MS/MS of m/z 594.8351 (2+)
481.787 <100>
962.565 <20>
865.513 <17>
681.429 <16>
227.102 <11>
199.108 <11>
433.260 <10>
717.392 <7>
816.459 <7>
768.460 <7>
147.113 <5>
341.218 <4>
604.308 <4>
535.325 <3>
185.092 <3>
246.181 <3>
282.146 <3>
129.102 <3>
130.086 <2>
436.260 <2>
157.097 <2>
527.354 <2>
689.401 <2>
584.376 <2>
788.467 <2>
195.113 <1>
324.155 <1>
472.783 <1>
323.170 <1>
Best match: PEPPSPGPALVK
How sure: 99%
Mods: none
Formula: C55H89N13O16
Theoretical neutral mass: 1187.6550 Da
Precursor error: +0.5 ppm
Protein match: Killer cell lectin-like receptor subfamily G member 2 (KLRG2, A4D1S0)
Residues: 91-102
Taxon: Homo sapiens
Matched peaks: y1 (147.11), y2 (246.18), y5 (527.35), y6 (584.38), y7 (681.43), y7^2 (341.22), y8 (768.46), y9 (865.51), y9^2 (433.26), y10 (962.57), y10^2 (481.79), b2 (227.10), b3 (324.16), y1-H2O (129.10), y1-NH3 (130.09), y10-H2O^2 (472.78), a2 (199.11), internal PS-CO (157.10), internal PS (185.09), internal PP (195.11), internal PPS (282.15), internal PGPA (323.17), internal PGPALV (535.33)

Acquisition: Species of origin: Homo sapiens. The peptide ions were fragmented by HCD.